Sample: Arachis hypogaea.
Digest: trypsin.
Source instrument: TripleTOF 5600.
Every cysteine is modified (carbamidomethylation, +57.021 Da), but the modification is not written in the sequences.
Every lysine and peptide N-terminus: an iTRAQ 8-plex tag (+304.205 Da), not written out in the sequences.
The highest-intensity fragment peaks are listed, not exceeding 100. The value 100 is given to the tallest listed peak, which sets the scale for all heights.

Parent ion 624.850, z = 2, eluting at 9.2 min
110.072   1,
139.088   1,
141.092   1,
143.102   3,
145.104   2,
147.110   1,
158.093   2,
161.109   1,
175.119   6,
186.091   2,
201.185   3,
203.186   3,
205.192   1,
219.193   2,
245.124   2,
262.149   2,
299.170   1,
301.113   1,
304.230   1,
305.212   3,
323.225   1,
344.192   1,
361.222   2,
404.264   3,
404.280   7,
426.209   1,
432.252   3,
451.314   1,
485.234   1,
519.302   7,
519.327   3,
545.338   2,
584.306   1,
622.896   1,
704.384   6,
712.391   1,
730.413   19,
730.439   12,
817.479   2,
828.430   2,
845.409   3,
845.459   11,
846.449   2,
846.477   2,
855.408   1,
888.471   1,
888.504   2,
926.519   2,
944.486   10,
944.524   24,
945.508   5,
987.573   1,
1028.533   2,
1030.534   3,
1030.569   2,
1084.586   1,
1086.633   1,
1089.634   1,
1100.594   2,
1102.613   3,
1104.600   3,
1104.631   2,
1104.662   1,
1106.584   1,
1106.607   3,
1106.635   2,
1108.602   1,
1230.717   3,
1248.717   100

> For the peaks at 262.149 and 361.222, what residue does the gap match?
Subtraction gives 99.073, which matches the residue mass of valine (V) (99.068).

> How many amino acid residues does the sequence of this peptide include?
9 residues.

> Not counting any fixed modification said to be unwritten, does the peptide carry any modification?
No modification to report.

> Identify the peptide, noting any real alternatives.
1) VDGQLAVSR: very strong

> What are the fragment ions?
m/z 158.093: y1-NH3
m/z 175.119: y1
m/z 245.124: y2-NH3
m/z 262.149: y2
m/z 299.170: GQL internal
m/z 301.113: DGQ internal
m/z 305.212: cleaved tag
m/z 344.192: y3-NH3
m/z 361.222: y3
m/z 404.280: b1
m/z 432.252: y4
m/z 519.302: b2
m/z 545.338: y5
m/z 704.384: b4
m/z 730.413: y7
m/z 817.479: b5
m/z 828.430: y8-NH3
m/z 845.459: y8
m/z 888.504: b6
m/z 987.573: b7
m/z 1248.717: p